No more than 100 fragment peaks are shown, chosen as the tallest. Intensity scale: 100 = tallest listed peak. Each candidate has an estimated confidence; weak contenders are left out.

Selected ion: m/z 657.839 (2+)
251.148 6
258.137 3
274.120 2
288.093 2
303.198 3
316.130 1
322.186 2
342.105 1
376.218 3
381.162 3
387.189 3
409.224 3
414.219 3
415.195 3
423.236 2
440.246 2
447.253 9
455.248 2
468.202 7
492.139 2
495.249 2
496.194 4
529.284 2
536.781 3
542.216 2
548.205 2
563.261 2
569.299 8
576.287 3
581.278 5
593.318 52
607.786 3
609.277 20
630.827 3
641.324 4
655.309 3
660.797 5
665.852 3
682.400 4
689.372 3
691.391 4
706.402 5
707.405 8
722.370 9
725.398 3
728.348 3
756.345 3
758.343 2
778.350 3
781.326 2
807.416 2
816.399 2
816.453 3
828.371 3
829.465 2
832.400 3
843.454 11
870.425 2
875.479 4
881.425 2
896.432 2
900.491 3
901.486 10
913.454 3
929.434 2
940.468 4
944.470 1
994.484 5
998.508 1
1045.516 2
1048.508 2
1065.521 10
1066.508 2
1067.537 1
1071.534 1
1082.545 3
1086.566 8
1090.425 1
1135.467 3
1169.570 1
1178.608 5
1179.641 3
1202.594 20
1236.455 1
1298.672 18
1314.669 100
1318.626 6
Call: LN[Deamidated]WGHIPSHPR, very likely
PTMs: deamidation on N2
Formula: C60H87N19O15
Calculated mass: 1313.6629 Da
Explained intensity: 46%
Backbone bonds with an ion: 6 of 10
Organism: Homo sapiens
Stretches of unproven order: L1-N2, P7-S8, H9-R11
Marked peaks: 409.224 y3, 415.195 b3, 496.194 internal-N[Deamidated]WGH, 576.287 y5-NH3, 593.318 y5, 609.277 b5, 689.372 y6-NH3, 706.402 y6, 722.370 b6, 843.454 y7, 900.491 y8, 1086.566 y9, 1314.669 parent

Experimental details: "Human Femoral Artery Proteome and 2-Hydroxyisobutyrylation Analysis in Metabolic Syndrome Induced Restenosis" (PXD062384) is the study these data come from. Sample: Homo sapiens. The peptides result from digestion with trypsin. Instrument: timsTOF Pro. Fragment peaks have been charge-reduced to 1+ wherever their charge could be determined.